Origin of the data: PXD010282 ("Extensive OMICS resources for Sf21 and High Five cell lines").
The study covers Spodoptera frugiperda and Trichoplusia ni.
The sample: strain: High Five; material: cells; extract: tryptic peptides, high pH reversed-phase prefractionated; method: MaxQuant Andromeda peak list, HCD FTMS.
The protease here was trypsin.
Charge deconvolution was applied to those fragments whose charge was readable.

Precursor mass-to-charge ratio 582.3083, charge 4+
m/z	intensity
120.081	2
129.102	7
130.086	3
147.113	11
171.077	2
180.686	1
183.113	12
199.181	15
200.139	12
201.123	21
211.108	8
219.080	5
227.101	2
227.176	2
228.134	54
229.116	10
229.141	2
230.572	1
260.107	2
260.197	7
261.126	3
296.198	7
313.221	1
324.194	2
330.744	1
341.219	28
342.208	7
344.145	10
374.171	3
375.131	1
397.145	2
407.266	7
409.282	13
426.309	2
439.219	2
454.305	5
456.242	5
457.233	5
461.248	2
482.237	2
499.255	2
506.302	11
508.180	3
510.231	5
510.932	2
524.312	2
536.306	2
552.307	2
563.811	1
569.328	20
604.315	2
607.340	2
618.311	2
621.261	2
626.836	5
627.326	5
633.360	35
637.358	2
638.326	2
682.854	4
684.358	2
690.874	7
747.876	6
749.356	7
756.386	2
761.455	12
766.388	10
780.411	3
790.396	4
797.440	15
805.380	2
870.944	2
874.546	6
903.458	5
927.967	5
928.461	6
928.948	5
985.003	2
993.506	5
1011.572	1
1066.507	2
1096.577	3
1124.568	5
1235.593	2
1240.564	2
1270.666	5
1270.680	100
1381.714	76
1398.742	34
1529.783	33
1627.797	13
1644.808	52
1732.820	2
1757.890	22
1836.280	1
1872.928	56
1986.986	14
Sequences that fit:
  LNLIDLDMQGSDHLKPEFLK, very strong
Mods: none
Formula: C104H168N26O32S
Calculated mass: 2325.2039 Da
Share of listed intensity explained: 79%
Precursor neutral mass: 2325.204 Da
Peak identities: 120.081 (immonium F), 129.102 (y1-H2O+), 130.086 (y1-NH3+), 147.113 (y1+), 199.181 (int LI-CO), 200.139 (a2+), 201.123 (int ID-CO), 211.108 (b2-NH3+), 227.101 (int PE), 227.176 (int LI), 228.134 (b2+), 229.116 (int ID), 260.107 (int MQ), 260.197 (y2+), 313.221 (a3+), 324.194 (b3-NH3+), 341.219 (b3+), 344.145 (int DLD), 374.171 (int PEF), 375.131 (int DMQ), 397.145 (int GSDH), 407.266 (y3+), 426.309 (a4+), 454.305 (b4+), 457.233 (int IDLD), 506.302 (y8++), 536.306 (y4+), 552.307 (b5-NH3+), 569.328 (b5+), 626.836 (y11-H2O++), 627.326 (y11-NH3++), 633.360 (y5+), 690.874 (y12-H2O++), 756.386 (y13-H2O++), 761.455 (y6+), 780.411 (b7-NH3+), 797.440 (b7+), 870.944 (y15-NH3++), 874.546 (y7+), 993.506 (y17++), 1270.680 (y11+), 1381.714 (y12-NH3+), 1398.742 (y12+), 1529.783 (y13+), 1644.808 (y14+), 1757.890 (y15+), 1872.928 (y16+)